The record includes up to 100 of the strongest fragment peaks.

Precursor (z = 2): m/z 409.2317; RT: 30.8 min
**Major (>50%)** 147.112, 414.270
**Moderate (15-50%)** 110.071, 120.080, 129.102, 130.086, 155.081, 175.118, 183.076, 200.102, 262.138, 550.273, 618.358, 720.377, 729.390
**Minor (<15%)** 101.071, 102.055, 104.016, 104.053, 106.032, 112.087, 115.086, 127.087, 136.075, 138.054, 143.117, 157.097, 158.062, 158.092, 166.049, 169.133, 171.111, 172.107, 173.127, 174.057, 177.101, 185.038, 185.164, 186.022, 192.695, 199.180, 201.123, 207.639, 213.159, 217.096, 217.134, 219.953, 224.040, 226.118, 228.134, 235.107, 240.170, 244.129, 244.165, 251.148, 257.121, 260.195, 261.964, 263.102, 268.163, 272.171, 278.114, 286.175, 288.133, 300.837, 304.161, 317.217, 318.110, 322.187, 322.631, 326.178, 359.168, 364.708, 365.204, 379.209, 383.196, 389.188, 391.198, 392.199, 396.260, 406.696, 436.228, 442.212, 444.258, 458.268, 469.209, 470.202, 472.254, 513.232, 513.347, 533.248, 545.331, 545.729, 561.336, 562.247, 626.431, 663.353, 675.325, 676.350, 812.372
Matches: {"AQGFPGLK": "almost certain, 99%"}
PTMs: none | Elemental formula: C38H60N10O10 | Calculated mass: 816.4494 Da | Error: -0.7 ppm | Explained intensity: 54% | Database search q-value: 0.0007 | Measured neutral mass: 816.449 Da
Fragment annotation: 147.112 = y(1), 260.195 = y(2), 317.217 = y(3), 414.270 = y(4), 207.639 = y(4)^2+, 561.336 = y(5), 618.358 = y(6), 200.102 = b(2), 257.121 = b(3), 129.102 = y(1)-H2O, 130.086 = y(1)-NH3, 396.260 = y(4)-H2O, 729.390 = y(7)-NH3, 183.076 = b(2)-NH3, 172.107 = a(2), 127.087 = internal-PG-CO, 143.117 = internal-GL-CO, 155.081 = internal-PG, 171.111 = internal-GL, 268.163 = internal-PGL, 359.168 = internal-GFPG, 101.071 = immonium Q, 120.080 = immonium F
Likely co-fragmented peptide: VGINGFGR (2+, m/z 410.23): 157.097 = b(2), 175.118 = y(1), 379.209 = y(3), 436.228 = y(4), 550.273 = y(5), 663.353 = y(6), 720.377 = y(7)

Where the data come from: The proteins had been digested by trypsin. Acquisition was done on Q Exactive HF.